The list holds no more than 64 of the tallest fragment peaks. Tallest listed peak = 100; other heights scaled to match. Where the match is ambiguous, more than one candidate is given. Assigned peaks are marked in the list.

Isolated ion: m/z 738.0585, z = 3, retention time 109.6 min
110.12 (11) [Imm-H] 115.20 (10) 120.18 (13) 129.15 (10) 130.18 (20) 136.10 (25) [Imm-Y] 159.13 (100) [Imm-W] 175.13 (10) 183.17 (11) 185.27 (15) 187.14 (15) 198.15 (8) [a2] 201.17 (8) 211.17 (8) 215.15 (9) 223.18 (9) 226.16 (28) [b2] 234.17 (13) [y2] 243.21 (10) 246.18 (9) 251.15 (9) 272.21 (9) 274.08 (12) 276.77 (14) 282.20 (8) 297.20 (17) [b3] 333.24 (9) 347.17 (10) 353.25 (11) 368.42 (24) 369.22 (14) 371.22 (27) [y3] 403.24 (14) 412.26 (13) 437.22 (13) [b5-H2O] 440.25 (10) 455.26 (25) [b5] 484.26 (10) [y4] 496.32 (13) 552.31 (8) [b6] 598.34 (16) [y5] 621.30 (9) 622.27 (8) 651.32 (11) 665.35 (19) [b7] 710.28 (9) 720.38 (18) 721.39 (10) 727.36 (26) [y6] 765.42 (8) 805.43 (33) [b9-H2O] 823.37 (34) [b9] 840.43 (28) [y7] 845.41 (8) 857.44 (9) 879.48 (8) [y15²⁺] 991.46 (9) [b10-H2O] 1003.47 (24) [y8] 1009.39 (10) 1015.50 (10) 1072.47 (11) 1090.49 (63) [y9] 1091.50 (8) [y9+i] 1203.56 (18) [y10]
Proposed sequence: PQAASPLASWLSYLENLHSK 90%
Modified residues: none
Theoretical neutral mass: 2211.1324 Da
Precursor mass error: +9.6 ppm
Explained intensity: 56%
Bonds covered: 15 of 19
Measured neutral mass: 2211.154 Da
Residues whose order the peaks leave open: P1-Q2, A4-S5, A8-S9, S19-K20

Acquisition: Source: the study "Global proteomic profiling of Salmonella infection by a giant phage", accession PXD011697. The biological material was derived from Salmonella phage SPN3US. The study asks whether mass spectrometry can characterise the proteome of the giant Salmonella phage SPN3US during liquid infection of Salmonella Typhimurium. Cultures were infected with phage or mock-infected with buffer and sampled at several time points after infection. Whole-cell proteins were separated by SDS-PAGE and each lane was cut into slices for LC-MS/MS. Sample conditions: material: cells; medium: M9CA medium with glucose. The protease used was trypsin. MS used: Orbitrap Fusion Lumos. Fragment m/z values are accurate only to about 0.5.